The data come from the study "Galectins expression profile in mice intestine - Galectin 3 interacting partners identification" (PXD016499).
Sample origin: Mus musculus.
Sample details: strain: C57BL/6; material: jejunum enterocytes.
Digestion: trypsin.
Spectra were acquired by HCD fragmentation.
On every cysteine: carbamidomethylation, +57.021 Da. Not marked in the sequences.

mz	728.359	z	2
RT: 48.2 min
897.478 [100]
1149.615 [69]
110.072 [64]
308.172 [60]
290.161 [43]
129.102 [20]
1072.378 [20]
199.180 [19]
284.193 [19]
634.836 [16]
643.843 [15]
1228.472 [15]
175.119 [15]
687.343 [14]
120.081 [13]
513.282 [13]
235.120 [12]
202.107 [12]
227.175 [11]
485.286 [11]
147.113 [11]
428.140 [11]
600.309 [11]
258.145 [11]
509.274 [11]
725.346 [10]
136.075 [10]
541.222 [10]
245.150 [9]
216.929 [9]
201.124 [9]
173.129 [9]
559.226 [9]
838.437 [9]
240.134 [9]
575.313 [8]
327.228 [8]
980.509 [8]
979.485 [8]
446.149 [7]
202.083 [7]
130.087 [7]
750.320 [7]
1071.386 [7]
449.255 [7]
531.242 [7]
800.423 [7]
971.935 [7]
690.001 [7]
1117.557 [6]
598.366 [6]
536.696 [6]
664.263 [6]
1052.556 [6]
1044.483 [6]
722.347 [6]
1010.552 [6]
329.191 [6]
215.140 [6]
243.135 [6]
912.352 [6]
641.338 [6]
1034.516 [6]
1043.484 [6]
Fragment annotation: y1 = 175.119 | y3 = 329.191 | y5 = 513.282 | y6 = 600.309 | y7 = 687.343 | y8 = 800.423 | y9 = 897.478 | y10 = 1010.552 | b4 = 446.149 | b5 = 559.226 | b4-H2O = 428.140 | b5-H2O = 541.222 | a5 = 531.242
Candidate: EDSNLPLSSPSPGR
ID confidence: 99%
Intensity explained: 24% | Organism: Mus musculus | Order taken from the database: E1-N4, P10-S11, P12-G13